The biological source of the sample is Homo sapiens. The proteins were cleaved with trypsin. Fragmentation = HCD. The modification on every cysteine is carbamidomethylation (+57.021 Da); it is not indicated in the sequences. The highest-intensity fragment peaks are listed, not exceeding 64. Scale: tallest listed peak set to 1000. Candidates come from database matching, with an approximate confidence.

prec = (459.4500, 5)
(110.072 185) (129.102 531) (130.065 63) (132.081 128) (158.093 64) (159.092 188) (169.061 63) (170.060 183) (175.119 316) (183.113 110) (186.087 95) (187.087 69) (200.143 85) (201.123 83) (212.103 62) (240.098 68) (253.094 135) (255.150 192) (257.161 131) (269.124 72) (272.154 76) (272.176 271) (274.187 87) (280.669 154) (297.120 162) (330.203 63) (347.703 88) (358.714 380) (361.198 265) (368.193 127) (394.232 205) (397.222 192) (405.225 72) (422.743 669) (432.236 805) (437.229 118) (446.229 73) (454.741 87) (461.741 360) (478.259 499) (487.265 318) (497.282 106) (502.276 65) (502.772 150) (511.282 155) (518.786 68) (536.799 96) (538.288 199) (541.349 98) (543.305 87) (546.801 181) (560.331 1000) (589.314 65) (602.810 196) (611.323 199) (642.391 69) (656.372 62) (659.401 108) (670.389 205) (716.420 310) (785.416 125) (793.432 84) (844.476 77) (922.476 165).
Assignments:
175.12,y1
361.20,y2
432.24,y3
560.33,y4
280.67,y4^2
659.40,y5
330.20,y5^2
716.42,y6
358.71,y6^2
394.23,y7^2
844.48,y8
422.74,y8^2
487.27,y9^2
536.80,y10^2
437.23,b3
454.74,b7^2
511.28,b8^2
546.80,b9^2
611.32,b10^2
158.09,y1-17
543.31,y4-17
272.15,y4-17^2
478.26,y9-18^2
446.23,b7-17^2
502.28,b8-18^2
502.77,b8-17^2
538.29,b9-17^2
602.81,b10-17^2
272.18,a2
186.09,internal GAG
253.09,internal HD
110.07,H immonium
159.09,W immonium
First choice: WIHDVRTIAEVEGAGVKAWR
P(correct): 0.99
Modifications: none
Calculated mass: 2292.2127 Da
Precursor error: +0.4 ppm
Bonds covered: 14 of 19
Protein: Arrestin domain-containing protein 1 (ARRDC1, Q8N5I2)
Protein positions: 215-234